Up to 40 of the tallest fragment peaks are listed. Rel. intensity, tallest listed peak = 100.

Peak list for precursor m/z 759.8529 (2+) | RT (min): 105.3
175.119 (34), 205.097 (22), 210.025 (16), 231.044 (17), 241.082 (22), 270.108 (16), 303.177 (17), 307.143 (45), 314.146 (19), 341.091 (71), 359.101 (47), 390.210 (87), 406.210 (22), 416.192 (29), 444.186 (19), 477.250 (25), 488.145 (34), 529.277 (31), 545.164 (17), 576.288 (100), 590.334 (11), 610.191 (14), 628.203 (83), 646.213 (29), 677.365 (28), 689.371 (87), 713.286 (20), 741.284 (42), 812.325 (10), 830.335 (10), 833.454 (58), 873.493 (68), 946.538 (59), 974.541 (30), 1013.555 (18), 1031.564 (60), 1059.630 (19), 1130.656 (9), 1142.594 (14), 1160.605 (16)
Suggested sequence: C[Pyro-carbamidomethyl]SQEGTLALWSQR, 0.75; or none of these, 0.25
Measured neutral mass: 1517.691 Da
Peak labels:
m/z 175.119: y1
m/z 303.177: y2
m/z 390.210: y3
m/z 576.288: y4
m/z 689.371: y5
m/z 873.493: y7
m/z 974.541: y8
m/z 1031.564: y9
m/z 1160.605: y10
m/z 231.044: b2
m/z 359.101: b3
m/z 488.145: b4
m/z 545.164: b5
m/z 646.213: b6
m/z 830.335: b8
m/z 1013.555: y9-H2O
m/z 1142.594: y10-H2O
m/z 341.091: b3-H2O
m/z 628.203: b6-H2O
m/z 741.284: b7-H2O
m/z 812.325: b8-H2O

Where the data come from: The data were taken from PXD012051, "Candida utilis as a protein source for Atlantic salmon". Species of origin: Salmo salar. Experimental condition: material: blood plasma. The proteins had been digested by trypsin. The instrument was Q Exactive.